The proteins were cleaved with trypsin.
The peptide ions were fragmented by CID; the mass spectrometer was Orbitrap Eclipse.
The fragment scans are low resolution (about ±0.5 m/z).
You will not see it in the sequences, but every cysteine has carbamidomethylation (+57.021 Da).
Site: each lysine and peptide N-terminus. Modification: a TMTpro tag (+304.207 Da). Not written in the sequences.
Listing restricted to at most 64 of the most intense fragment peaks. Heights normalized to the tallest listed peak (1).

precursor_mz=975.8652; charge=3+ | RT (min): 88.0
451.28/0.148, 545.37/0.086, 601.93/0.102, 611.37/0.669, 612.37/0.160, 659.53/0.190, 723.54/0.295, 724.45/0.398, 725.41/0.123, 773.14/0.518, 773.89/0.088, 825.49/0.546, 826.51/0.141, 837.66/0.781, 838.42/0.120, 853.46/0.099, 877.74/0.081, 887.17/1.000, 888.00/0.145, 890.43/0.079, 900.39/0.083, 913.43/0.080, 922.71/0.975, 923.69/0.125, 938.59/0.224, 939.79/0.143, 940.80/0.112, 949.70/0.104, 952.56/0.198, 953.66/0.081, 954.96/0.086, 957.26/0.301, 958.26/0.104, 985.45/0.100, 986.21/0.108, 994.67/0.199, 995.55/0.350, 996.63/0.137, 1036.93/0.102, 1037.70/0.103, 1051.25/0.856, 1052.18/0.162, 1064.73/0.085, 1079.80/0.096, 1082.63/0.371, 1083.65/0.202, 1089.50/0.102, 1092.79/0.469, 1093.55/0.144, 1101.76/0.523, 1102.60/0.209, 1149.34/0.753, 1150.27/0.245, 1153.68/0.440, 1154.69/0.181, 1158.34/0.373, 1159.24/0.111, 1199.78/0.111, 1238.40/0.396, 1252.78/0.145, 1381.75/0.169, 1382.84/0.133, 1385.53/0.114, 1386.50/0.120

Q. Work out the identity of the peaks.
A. y1 = 451.28, b6++ = 545.37, b7++ = 601.93, y2 = 611.37, y2 13C = 612.37, b8++ = 659.53, b9++ = 723.54, y3 = 724.45, b10++ = 773.14, y4 = 825.49, y4 13C = 826.51, b11++ = 837.66, b4 = 853.46, b12++ = 887.17, b13-H2O++ = 913.43, b13++ = 922.71, y5 = 938.59, b5 = 952.56, b5 13C = 953.66, b15++ = 994.67, y6 = 995.55, y6 13C = 996.63, b16++ = 1051.25, y7 = 1082.63, y7 13C = 1083.65, b6 = 1089.50, b17++ = 1101.76, b18-H2O++ = 1149.34, y8 = 1153.68, y8 13C = 1154.69, b18++ = 1158.34, b19++ = 1238.40, y9 = 1252.78, y10 = 1381.75, y10 13C = 1382.84

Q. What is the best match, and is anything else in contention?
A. AYWQVHLDQVEVASGLTLCK (confident, 99%)

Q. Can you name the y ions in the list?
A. y1, y2, y3, y4, y5, y6, y7, y8, y9 and y10.

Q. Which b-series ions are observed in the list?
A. b4, b5, b6, b7, b8, b9, b10, b11, b12, b13, b15, b16, b17, b18 and b19.

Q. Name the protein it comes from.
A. Cathepsin D (CTSD, P07339), residues 268 to 287.

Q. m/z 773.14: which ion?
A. mz=773.14; ion=b10++; description=the first 10 residues (AYWQVHLDQV), charge 2+